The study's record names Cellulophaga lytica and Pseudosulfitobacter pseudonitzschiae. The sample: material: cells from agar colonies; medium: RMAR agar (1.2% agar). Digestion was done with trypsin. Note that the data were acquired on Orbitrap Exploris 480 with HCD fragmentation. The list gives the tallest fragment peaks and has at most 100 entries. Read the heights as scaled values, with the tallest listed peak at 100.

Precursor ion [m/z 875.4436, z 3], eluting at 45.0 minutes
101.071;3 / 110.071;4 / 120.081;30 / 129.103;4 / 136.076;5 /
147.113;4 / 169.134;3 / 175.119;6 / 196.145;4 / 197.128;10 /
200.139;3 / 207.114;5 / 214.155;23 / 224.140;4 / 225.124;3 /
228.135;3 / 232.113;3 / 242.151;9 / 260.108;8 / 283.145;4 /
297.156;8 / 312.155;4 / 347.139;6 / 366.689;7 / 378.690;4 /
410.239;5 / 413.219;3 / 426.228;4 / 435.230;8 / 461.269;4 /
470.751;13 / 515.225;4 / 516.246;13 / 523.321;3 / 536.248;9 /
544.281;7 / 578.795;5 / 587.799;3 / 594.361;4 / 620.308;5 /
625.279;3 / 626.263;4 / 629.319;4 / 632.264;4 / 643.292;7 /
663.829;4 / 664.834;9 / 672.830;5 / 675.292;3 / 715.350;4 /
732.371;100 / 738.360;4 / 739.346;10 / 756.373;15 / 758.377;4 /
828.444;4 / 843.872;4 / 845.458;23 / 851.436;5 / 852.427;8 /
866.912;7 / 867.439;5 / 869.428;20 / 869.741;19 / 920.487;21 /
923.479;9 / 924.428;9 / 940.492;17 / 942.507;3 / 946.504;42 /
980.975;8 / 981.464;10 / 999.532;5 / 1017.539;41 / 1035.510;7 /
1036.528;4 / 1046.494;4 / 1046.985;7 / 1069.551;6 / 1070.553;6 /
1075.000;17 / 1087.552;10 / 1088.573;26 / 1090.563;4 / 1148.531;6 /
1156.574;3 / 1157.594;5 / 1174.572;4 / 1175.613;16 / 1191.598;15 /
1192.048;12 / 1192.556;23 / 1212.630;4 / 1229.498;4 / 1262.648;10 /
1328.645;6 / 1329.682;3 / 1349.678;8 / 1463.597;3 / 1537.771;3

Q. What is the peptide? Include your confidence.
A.
#1 QMSPAQLLAFSTSSSAATLPVTMER - 0.99

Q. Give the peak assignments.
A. 732.371: y(6), 946.504: y(8), 1017.539: y(9), 120.081: imm(F), 1088.573: y(10), 845.458: y(7), 214.155: QL-CO internal, 869.428: p-H2O³⁺, 940.492: b(9), 1175.613: y(11), 756.373: b(7), 739.346: b(7)-NH3, 197.128: PV internal, 1087.552: b(10), 1262.648: y(12), 536.248: y(4), 923.479: b(9)-NH3, 242.151: QL internal, 260.108: b(2), 852.427: b(8)-NH3, 1349.678: y(13), 297.156: PAQ internal, 366.689: y(6)²⁺, 643.292: b(6), 175.119: y(1), 347.139: b(3), 1070.553: b(10)-NH3, 1069.551: b(10)-H2O, 1157.594: y(11)-H2O, 851.436: b(8)-H2O, 999.532: y(9)-H2O, 410.239: PAQL internal, 626.263: b(6)-NH3, 715.350: y(6)-NH3, 828.444: y(7)-NH3, 738.360: b(7)-H2O, 594.361: PAQLLA internal, 515.225: b(5), 101.071: a(1), 232.113: a(2), 1537.771: y(15), 1156.574: b(11)-H2O, 523.321: PAQLL internal, 169.134: PV-CO internal, 625.279: b(6)-H2O

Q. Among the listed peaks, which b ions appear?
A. b2, b3, b5, b6, b7, b9 and b10.

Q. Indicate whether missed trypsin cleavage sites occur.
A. No missed cleavages.